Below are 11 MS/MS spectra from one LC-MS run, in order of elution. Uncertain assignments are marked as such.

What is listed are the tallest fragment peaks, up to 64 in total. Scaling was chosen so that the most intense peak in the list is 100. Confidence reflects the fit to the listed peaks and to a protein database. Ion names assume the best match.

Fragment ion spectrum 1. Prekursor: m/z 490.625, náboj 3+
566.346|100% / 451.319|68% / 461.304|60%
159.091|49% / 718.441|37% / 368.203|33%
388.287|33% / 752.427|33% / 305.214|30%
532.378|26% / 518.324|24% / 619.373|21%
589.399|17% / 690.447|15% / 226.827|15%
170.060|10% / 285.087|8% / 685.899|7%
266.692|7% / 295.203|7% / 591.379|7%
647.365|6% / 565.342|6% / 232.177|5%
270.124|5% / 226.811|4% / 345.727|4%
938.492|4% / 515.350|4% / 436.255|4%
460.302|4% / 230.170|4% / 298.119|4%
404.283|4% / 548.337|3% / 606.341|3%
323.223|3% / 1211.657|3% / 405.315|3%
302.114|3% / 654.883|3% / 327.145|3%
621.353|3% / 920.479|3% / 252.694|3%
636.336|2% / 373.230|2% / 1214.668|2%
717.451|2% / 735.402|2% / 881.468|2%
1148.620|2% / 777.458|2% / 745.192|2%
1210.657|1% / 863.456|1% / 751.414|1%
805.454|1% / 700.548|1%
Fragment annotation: 451.319 = y1, 566.346 = y2, 752.427 = y3, 881.468 = y4, 938.492 = y5, 685.899 = y6²⁺, 532.378 = b2, 266.692 = b2²⁺, 589.399 = b3, 295.203 = b3²⁺, 718.441 = b4, 548.337 = y2-H2O, 735.402 = y3-NH3, 368.203 = y3-NH3²⁺, 863.456 = y4-H2O, 920.479 = y5-H2O, 515.350 = b2-NH3, 690.447 = a4, 302.114 = internal WD, 619.373 = internal K[+304.2071]GE, 805.454 = internal K[+304.2071]GEW, 159.091 = immonium W, 305.214 = cleaved tag
Possible sequences:
- VK[+304.2071]GEWDK[+304.2071]	0.99
PTMs: a TMTpro tag on K2 and a TMTpro tag on K7; Backbone bonds with an ion: 6 of 6

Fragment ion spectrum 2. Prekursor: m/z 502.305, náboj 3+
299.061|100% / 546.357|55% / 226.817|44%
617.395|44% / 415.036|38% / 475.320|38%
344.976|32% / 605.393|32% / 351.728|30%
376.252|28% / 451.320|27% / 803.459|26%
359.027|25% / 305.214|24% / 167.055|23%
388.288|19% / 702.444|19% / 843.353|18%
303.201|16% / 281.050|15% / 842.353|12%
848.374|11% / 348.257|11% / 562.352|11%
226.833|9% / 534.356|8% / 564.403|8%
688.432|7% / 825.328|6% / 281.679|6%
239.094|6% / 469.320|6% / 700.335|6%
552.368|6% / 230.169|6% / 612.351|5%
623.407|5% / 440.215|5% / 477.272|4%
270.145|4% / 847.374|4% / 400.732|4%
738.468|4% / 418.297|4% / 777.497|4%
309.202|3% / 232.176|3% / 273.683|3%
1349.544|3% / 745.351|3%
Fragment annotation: no ion series assigned
Possible sequences: unknown

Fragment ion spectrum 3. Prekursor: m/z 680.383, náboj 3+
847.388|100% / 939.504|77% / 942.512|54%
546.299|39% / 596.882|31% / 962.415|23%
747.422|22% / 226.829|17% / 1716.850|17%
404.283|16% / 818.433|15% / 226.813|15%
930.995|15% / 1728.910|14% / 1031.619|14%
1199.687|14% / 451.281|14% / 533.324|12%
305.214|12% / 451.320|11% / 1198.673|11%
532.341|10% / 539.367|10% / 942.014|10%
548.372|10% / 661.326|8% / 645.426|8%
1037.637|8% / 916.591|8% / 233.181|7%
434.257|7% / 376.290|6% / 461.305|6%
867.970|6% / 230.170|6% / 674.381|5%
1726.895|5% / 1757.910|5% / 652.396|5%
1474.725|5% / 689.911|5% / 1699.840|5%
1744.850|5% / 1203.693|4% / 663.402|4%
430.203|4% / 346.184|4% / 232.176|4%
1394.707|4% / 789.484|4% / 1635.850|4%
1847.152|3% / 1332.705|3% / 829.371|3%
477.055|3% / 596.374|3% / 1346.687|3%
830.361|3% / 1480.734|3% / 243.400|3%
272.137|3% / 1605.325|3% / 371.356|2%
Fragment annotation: 346.184 = y3, 546.299 = y5, 661.326 = y6, 847.388 = y8, 962.415 = y9, 1394.707 = y10, 1635.850 = y13, 818.433 = y13²⁺, 404.283 = b1, 461.305 = b2, 532.341 = b3, 645.426 = b4, 539.367 = b5²⁺, 596.882 = b6²⁺, 689.911 = b8²⁺, 747.422 = b9²⁺, 272.137 = y2-NH3, 430.203 = y4-NH3, 829.371 = y8-H2O, 830.361 = y8-NH3, 376.290 = a1, 674.381 = p-H2O³⁺, 305.214 = cleaved tag
Possible sequences:
- [+304.2071]-VGAIK[+304.2071]N[+0.9840]GEDVTGNR	0.99
PTMs: a TMTpro tag on the N-terminus, a TMTpro tag on K5 and deamidation on N6; Backbone bonds with an ion: 9 of 13; Protein match: Protein RecA (recA, P62212)

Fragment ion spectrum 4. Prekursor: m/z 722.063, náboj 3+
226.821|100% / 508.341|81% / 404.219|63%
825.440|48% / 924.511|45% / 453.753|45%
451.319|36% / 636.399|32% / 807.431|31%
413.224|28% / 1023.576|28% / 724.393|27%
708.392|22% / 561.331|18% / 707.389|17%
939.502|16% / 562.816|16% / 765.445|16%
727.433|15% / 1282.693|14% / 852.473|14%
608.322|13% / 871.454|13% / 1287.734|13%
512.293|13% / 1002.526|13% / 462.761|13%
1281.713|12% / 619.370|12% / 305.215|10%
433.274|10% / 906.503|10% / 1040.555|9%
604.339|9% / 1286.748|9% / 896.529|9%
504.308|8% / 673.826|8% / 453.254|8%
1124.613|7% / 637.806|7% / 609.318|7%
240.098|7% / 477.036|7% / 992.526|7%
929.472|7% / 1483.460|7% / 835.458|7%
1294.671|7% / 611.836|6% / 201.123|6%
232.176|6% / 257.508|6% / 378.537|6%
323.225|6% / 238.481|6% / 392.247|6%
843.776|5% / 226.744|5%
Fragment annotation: 451.319 = y1, 508.341 = y2, 636.399 = y3, 765.445 = y4, 852.473 = y5, 939.502 = y6, 1040.555 = y7, 433.274 = b1, 504.308 = b2, 561.331 = b3, 724.393 = b4, 825.440 = b5, 924.511 = b6, 1023.576 = b7, 1124.613 = b8, 619.370 = y3-NH3, 611.836 = y9-H2O²⁺, 807.431 = b5-H2O, 906.503 = b6-H2O, 201.123 = internal TV, 305.215 = cleaved tag
Possible sequences:
- [+304.2071]-QAGYTVVTTSSEQGK[+304.2071]	0.99
PTMs: a TMTpro tag on the N-terminus and a TMTpro tag on K15; Backbone bonds with an ion: 14 of 14

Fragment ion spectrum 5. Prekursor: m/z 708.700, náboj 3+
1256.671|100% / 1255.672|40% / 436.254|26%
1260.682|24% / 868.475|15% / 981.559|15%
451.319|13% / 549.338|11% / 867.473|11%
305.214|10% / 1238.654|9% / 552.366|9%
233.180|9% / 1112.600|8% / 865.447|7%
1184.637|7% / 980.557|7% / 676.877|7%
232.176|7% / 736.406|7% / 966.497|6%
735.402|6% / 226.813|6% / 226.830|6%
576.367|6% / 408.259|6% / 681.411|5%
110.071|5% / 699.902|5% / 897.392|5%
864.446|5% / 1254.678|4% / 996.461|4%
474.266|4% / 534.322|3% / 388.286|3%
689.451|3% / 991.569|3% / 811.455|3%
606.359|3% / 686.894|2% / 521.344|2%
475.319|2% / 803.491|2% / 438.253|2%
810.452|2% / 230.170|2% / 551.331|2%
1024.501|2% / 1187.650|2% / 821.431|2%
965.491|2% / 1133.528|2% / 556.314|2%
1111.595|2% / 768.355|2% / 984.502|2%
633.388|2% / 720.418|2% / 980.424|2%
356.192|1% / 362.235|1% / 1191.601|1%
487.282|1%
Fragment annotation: no ion series assigned
Possible sequences: no reliable match

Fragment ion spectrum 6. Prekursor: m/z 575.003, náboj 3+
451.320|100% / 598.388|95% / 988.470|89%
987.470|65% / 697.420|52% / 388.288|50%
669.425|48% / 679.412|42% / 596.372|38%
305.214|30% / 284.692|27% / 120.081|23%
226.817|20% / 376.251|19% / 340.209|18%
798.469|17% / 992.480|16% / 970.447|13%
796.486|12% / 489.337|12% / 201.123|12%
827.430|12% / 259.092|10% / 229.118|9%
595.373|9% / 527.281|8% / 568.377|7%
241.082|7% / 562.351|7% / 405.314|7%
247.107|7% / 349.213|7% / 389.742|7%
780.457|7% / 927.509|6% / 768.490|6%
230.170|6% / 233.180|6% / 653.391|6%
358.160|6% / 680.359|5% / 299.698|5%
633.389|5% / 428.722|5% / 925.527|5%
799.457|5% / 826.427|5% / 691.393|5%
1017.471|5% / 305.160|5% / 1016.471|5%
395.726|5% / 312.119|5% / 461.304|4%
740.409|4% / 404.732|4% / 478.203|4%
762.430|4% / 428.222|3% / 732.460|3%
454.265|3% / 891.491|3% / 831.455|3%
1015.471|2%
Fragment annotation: 451.320 = y1, 598.388 = y2, 299.698 = y2²⁺, 669.425 = y3, 798.469 = y4, 927.509 = y5, 596.372 = b2, 697.420 = b3, 349.213 = b3²⁺, 796.486 = b4, 925.527 = b5, 780.457 = y4-H2O, 679.412 = b3-H2O, 340.209 = b3-H2O²⁺, 389.742 = b4-H2O²⁺, 454.265 = b5-H2O²⁺, 405.314 = a1, 568.377 = a2, 768.490 = a4, 201.123 = internal TV, 229.118 = internal VE, 241.082 = internal EE-H2O, 259.092 = internal EE, 358.160 = internal VEE, 120.081 = immonium F, 305.214 = cleaved tag
Possible sequences:
- K[+304.2071]YTVEEAFK[+304.2071]	0.95
PTMs: a TMTpro tag on K1 and a TMTpro tag on K9; Backbone bonds with an ion: 7 of 8; Protein match: Large ribosomal subunit protein uL1 (rplA, Q6MJ04)

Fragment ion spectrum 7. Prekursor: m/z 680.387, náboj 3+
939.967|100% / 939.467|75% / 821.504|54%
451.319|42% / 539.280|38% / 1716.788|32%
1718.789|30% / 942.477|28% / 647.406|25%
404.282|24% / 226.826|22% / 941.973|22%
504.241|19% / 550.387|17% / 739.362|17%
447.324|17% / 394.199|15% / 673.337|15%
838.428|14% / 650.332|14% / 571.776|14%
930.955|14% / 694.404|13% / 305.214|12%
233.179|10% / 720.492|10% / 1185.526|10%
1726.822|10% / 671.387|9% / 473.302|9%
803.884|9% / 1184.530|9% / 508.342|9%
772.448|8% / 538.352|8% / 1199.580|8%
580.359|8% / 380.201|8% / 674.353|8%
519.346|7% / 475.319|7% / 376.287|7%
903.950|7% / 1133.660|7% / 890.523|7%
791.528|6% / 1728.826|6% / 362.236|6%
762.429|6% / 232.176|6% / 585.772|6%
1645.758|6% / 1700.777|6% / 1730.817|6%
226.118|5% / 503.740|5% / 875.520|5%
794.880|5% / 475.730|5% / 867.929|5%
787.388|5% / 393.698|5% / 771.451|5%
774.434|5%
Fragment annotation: 451.319 = y1, 550.387 = y2, 720.492 = y4, 791.528 = y5, 739.362 = b4, 838.428 = b5, 774.434 = b5-CH4SO, 305.214 = cleaved tag
Possible sequences:
- [+304.2071]-ASM[+15.9949]EVPSPQAGIVK[+304.2071] as its M+1 isotope	0.80

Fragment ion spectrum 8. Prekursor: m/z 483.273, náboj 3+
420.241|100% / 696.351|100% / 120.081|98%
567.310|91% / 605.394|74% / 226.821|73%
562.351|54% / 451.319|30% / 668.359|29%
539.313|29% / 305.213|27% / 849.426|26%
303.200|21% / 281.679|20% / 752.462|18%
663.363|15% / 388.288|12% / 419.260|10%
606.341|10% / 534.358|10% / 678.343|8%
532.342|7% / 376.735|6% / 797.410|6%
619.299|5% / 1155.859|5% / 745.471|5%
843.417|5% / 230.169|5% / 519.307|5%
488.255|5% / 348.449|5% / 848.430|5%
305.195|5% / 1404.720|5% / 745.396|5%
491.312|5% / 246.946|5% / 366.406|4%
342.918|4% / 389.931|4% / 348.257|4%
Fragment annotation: 451.319 = y1, 534.358 = y2, 605.394 = y3, 303.200 = y3²⁺, 752.462 = y4, 376.735 = y4²⁺, 420.241 = b1, 567.310 = b2, 696.351 = b3, 843.417 = b4, 678.343 = b3-H2O, 539.313 = a2, 668.359 = a3, 120.081 = immonium F, 305.213 = cleaved tag
Possible sequences:
- [+304.2071]-DFEFAT[-18.0106]K[+304.2071]	0.90
PTMs: a TMTpro tag on the N-terminus, dehydration on T6 and a TMTpro tag on K7; Backbone bonds with an ion: 6 of 6

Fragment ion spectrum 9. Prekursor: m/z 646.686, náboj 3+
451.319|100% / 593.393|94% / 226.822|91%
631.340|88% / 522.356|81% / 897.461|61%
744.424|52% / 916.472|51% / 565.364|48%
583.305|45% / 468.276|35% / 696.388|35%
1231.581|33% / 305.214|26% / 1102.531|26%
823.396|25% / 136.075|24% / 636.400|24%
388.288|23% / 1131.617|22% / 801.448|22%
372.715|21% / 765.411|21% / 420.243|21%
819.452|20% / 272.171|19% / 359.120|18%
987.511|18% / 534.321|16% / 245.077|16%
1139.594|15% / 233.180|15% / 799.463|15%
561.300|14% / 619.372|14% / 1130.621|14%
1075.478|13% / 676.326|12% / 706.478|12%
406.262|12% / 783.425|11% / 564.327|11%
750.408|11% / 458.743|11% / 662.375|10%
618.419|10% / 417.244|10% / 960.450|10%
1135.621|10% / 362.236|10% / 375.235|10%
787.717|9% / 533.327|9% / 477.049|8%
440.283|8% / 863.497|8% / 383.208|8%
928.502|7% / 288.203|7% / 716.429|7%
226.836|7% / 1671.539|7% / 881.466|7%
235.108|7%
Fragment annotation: 451.319 = y1, 565.364 = y2, 636.400 = y3, 799.463 = y4, 928.502 = y5, 420.243 = b1, 583.305 = b2, 696.388 = b3, 783.425 = b4, 897.461 = b5, 1139.594 = b7, 619.372 = y3-NH3, 765.411 = b4-H2O, 136.075 = immonium Y, 305.214 = cleaved tag
Possible sequences:
- [+304.2071]-N[+0.9840]YLSNLEYANK[+304.2071]	0.99
PTMs: a TMTpro tag on the N-terminus, deamidation on N1 and a TMTpro tag on K11; Backbone bonds with an ion: 10 of 10; Protein match: Putative inactivated Zn-dependent peptidase, PMBA ortholog (pmbA, Q6MPA0)

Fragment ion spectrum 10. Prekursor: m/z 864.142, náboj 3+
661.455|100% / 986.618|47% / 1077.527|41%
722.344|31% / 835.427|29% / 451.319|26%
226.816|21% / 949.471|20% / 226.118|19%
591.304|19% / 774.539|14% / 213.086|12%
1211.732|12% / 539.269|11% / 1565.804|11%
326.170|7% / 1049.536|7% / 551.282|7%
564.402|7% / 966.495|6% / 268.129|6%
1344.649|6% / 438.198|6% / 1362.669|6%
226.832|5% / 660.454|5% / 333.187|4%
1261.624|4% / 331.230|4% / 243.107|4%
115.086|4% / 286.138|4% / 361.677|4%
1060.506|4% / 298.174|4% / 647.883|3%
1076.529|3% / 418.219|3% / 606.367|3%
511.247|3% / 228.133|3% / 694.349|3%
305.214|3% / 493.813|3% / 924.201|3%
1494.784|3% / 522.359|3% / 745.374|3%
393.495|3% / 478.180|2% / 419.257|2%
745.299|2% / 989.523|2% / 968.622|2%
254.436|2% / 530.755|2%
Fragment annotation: 451.319 = y1, 564.402 = y2, 661.455 = y3, 331.230 = y3²⁺, 774.539 = y4, 986.618 = y6, 493.813 = y6²⁺, 419.257 = b1, 591.304 = b3, 722.344 = b4, 835.427 = b5, 949.471 = b6, 1077.527 = b7, 1261.624 = b9, 1362.669 = b10, 1060.506 = b7-NH3, 1344.649 = b10-H2O, 694.349 = a4, 1049.536 = a7, 213.086 = internal PD, 226.118 = internal QP, 228.133 = internal LN, 243.107 = internal NQ, 268.129 = internal PST-H2O, 286.138 = internal PST, 326.170 = internal PDI, 305.214 = cleaved tag
Possible sequences:
- [+304.2071]-NGDMLNQPSTP[+15.9949]QPDIPLK[+304.2071] as its M+1 isotope	0.50
- [+304.2071]-NGDMLNQP[+15.9949]STPQPDIPLK[+304.2071] as its M+1 isotope	0.35
Localization is not certain.

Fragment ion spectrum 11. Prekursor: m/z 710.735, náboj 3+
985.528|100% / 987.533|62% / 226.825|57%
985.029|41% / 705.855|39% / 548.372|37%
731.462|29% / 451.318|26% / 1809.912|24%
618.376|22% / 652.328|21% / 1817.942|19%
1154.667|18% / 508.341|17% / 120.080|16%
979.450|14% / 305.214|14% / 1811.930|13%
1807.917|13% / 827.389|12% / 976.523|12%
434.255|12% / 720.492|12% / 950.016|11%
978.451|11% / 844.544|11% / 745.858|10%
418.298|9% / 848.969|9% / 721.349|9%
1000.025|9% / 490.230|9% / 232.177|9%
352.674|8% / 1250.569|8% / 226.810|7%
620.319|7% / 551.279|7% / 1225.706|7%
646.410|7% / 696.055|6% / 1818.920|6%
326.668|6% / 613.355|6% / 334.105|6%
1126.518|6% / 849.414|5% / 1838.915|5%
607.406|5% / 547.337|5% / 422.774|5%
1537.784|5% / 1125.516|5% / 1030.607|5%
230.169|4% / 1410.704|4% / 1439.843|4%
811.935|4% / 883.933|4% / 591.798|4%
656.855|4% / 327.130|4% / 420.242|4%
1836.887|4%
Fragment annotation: 451.318 = y1, 508.341 = y2, 607.406 = y3, 720.492 = y4, 1154.667 = y8, 1225.706 = y9, 613.355 = y9²⁺, 1439.843 = y11, 848.969 = y14²⁺, 434.255 = b1, 620.319 = b3, 976.523 = b7, 1410.704 = b11, 305.214 = cleaved tag
Possible sequences:
- [+304.2071]-EGEATLAPSLDLVGK[+304.2071] and a sodium ion in place of a proton (+21.982 Da), position not fixed by the fragments	0.90

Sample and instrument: Proteolytic enzyme: trypsin. Instrument: Orbitrap Fusion Lumos.